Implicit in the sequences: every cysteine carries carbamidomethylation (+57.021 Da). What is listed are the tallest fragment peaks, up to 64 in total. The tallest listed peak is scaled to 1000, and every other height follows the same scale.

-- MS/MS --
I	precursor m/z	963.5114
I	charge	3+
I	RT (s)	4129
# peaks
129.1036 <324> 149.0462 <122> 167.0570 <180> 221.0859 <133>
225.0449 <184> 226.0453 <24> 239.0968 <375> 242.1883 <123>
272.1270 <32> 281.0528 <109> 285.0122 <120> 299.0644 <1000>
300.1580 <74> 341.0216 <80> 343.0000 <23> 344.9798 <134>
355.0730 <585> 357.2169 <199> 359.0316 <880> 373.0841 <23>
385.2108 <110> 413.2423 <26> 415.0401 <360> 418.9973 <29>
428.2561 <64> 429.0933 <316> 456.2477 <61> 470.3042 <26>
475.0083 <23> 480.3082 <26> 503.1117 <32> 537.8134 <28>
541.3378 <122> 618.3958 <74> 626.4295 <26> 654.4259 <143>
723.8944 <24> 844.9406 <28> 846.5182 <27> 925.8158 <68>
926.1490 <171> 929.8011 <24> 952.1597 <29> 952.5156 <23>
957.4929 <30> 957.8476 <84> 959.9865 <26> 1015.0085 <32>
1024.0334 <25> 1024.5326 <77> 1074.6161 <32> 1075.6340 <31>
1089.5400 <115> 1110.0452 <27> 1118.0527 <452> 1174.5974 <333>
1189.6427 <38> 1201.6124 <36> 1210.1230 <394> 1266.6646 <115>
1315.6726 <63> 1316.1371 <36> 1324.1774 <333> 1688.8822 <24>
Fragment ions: 618.3958 = y5, 846.5182 = y7 +LD, 480.3082 = y8 2+ +I, 1074.6161 = y9 +D, 537.8134 = y9 2+, 1189.6427 = y10 +D, 723.8944 = y12 2+ +EQ, 1688.8822 = y14 +IE, 844.9406 = y14 2+, 959.9865 = y16 2+ +TE, 1024.0334 = y17 2+ +Q, 1089.5400 = y18 2+ +M, 1118.0527 = y19 2+ +G, 1174.5974 = y20 2+ +L, 1210.1230 = y21 2+ +A, 1266.6646 = y22 2+ +I, 1324.1774 = y23 2+ +D, 925.8158 = y24 3+ +K, 242.1883 = b2 +LK, 357.2169 = b3 +D, 470.3042 = b4 +I, 541.3378 = b5 +A, 654.4259 = b6 +L, 129.1036 = y1-H2O, 1015.0085 = y17-H2O 2+, 1201.6124 = y21-NH3 2+, 1315.6726 = y23-NH3 2+, 952.5156 = b9-H2O, 626.4295 = a6, 957.4929 = p-H2O 3+, 957.8476 = p-NH3 3+, 300.1580 = int. DIA, 413.2423 = int. DIAL, 428.2561 = int. KDIA, 926.1490 = y24 3+ M+1
Top hit: LKDIALGMQTEIEEQDDILDRLTTK
ID confidence: confident, 99%
Modifications: none | Precursor error: +9.5 ppm | Bond coverage: 16 of 24 | Source protein: Synaptosomal-associated protein 29 (SNAP29, O95721) | Residues: 216-240

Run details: Sample species: Homo sapiens. Digestion protease: trypsin. Fragmented by HCD.